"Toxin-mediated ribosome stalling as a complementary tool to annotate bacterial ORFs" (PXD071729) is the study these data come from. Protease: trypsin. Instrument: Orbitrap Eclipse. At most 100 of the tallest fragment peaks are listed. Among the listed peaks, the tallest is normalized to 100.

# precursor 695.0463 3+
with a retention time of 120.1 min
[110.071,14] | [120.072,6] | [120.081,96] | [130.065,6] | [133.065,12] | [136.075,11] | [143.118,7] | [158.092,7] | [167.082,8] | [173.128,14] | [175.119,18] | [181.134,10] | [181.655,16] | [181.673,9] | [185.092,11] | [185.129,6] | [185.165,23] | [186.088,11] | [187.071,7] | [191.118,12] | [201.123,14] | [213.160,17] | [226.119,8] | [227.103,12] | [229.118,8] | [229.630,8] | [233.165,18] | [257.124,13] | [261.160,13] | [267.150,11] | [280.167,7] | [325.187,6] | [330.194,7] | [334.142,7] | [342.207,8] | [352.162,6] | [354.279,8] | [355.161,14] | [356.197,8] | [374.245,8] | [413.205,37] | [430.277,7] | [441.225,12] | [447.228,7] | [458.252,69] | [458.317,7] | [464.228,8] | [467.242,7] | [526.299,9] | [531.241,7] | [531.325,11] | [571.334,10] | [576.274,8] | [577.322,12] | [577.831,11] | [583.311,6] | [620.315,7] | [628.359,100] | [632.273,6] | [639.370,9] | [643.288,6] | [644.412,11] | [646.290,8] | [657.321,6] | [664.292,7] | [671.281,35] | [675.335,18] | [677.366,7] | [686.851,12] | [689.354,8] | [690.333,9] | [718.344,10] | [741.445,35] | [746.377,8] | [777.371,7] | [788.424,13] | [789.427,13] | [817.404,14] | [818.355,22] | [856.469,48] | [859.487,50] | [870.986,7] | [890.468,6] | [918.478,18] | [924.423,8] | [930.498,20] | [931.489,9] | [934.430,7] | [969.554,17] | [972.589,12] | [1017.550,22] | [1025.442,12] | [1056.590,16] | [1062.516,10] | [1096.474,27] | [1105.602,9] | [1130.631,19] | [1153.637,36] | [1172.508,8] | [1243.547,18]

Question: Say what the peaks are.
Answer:
175.119 → y1
458.252 → y3
229.630 → y3++
571.334 → y4
628.359 → y5
741.445 → y6
856.469 → y7
969.554 → y8
1056.590 → y9
1153.637 → y10
577.322 → y10++
213.160 → b2
342.207 → b3
675.335 → b6
788.424 → b7
930.498 → b9
158.092 → y1-NH3
441.225 → y3-NH3
789.427 → y15-NH3++
657.321 → b6-H2O
185.165 → a2
167.082 → internal PS-H2O
173.128 → internal SL-CO
185.092 → internal PS
185.129 → internal LA
187.071 → internal GE
201.123 → internal SL
229.118 → internal LD
334.142 → internal EFG
413.205 → internal PSLD
447.228 → internal LEFG
583.311 → internal PSLDIG
120.081 → imm F

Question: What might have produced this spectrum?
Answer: VLEFGELAAPSLDIGIPWR (almost certain, 99%)
Likely also present: ANAVVAIAGSSGLIGSALTAALR/3 at m/z 695.07, with b2 186.088, b3 257.124, y4 430.277, b6 526.299, y5 531.325, y6 644.412, y10 972.589